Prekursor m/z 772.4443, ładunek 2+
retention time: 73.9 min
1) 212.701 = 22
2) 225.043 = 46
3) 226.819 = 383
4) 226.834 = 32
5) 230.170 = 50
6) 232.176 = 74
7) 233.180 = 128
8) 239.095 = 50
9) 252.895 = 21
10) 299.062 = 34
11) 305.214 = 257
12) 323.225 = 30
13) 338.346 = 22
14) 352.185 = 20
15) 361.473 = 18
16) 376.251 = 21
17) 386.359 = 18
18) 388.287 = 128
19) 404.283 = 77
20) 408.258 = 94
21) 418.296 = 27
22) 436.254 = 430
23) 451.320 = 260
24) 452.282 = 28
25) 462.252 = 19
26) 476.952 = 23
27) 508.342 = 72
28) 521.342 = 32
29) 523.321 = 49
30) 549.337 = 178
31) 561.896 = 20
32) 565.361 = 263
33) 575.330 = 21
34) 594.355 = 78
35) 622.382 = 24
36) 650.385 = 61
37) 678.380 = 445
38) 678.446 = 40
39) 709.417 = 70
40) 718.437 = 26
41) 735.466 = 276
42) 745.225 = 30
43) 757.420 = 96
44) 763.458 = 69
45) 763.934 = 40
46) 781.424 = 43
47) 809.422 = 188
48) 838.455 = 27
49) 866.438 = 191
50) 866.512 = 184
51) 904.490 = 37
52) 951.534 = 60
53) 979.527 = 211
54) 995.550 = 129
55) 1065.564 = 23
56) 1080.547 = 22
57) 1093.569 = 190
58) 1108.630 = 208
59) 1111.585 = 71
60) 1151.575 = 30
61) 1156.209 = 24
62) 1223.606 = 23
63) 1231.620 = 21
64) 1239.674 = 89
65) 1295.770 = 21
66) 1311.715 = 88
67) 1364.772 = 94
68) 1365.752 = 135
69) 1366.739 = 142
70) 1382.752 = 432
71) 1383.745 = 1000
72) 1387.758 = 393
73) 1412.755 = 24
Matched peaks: y1 +K(tmtpro) = 451.320, y2 +N = 565.361, y3 +L = 678.446, y4 +G = 735.466, y5 +M = 866.512, y6 +E = 995.550, y7 +L = 1108.630, b1 +(tmtpro)-M = 436.254, b2 +L = 549.337, b3 +E = 678.380, b4 +M = 809.422, b5 +G = 866.438, b6 +L = 979.527, b7 +N = 1093.569, y4-NH3 = 718.437, a1 = 408.258, a2 = 521.342, a3 = 650.385, a4 = 781.424, a6 = 951.534, prec-NH3++ = 763.934, whole tag = 305.214
Rank 1: (tmtpro)-MLEMGLNK(tmtpro)
Confidence: secure, 99%
Elemental formula: C55[13C]14H120N12[15N]4O18S2; Monoisotopic mass: 1542.8759 Da; Error: -1.2 ppm; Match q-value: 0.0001; Order taken from the database: none

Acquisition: Proteolysis was carried out with trypsin. Acquired on Orbitrap Fusion Lumos.